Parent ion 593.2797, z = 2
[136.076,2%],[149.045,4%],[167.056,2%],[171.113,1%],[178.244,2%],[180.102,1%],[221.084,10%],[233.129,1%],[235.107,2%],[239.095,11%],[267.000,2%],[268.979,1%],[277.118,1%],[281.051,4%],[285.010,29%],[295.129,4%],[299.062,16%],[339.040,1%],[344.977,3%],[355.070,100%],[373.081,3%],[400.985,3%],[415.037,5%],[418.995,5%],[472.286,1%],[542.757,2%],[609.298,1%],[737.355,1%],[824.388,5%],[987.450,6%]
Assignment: TPYSQSEAFR
Estimated confidence: probable
Formula: C52H76N14O18; Monoisotopic mass: 1184.5462 Da; Cleavages seen: 5 of 9; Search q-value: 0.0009
Marked peaks: 136.076 imm Y; 171.113 a2; 542.757 y9^2; 609.298 y5; 737.355 y6; 824.388 y7; 987.450 y8

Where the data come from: Protease used: trypsin.